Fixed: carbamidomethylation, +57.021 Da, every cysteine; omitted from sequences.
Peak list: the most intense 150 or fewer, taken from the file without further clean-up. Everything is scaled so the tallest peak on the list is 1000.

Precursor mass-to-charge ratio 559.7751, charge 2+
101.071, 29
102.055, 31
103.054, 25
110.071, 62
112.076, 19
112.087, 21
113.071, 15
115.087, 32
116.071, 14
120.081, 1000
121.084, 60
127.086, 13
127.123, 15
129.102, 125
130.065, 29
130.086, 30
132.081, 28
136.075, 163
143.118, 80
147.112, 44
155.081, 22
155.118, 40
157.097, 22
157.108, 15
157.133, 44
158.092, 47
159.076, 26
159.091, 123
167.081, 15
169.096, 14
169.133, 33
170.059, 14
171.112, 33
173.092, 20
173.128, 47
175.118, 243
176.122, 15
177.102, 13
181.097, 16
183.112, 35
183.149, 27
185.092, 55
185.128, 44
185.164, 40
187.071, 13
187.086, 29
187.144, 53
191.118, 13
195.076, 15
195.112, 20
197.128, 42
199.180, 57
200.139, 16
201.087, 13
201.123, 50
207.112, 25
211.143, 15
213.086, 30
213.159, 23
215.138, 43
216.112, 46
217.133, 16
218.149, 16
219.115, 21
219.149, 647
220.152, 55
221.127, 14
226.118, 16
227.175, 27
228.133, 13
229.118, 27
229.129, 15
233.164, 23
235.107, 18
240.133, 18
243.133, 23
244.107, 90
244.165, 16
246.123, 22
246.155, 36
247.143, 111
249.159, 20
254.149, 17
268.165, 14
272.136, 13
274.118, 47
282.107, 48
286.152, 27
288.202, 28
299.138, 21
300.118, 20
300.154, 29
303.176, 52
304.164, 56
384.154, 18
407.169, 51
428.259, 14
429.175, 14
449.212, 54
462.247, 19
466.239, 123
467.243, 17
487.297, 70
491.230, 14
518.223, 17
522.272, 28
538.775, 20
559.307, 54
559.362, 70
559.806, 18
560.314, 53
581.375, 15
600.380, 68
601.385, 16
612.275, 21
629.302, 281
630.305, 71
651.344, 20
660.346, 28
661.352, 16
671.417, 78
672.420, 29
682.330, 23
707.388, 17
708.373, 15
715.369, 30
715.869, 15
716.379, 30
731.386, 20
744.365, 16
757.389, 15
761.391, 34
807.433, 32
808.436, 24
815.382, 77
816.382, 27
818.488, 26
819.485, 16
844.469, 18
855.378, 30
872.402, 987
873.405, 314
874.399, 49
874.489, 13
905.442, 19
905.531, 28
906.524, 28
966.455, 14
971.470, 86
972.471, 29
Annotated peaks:
175.12: y1
246.16: y2
303.18: y3
466.24: y4
629.30: y5
815.38: y6
872.40: y7
971.47: y8
247.14: b2
304.16: b3
157.11: y1-H2O
158.09: y1-NH3
449.21: y4-NH3
612.28: y5-NH3
286.15: b3-H2O
855.38: b7-H2O
219.15: a2
129.10: VG-CO internal
157.10: VG internal
216.11: GW-CO internal
244.11: GW internal
384.15: YYG internal
407.17: GWY internal
112.09: immonium R-NH3
120.08: immonium F
136.08: immonium Y
159.09: immonium W
121.08: immonium F iso1
176.12: y1 iso1
220.15: a2 iso1
467.24: y4 iso1
630.31: y5 iso1
816.38: y6 iso1
873.41: y7 iso1
972.47: y8 iso1
Best candidate: FVGWYYGAR
Confidence: 99%
Runners-up: none found
PTMs: none
Elemental formula: C56H71N13O12
Error: +1.0 ppm
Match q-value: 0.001
Observed mass: 1117.536 Da
Residues whose order the peaks leave open: none

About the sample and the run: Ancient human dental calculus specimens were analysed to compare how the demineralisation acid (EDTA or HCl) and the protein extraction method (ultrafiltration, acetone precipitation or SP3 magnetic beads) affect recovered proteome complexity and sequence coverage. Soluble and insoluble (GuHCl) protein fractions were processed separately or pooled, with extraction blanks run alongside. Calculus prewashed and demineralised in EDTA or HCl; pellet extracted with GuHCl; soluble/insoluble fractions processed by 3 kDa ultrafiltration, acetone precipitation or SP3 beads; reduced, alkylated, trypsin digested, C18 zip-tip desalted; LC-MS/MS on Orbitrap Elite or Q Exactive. Experimental condition: organism: Homo sapiens; material: ancient dental calculus; protein fraction: insoluble (GuHCl). Protease for the digest: trypsin.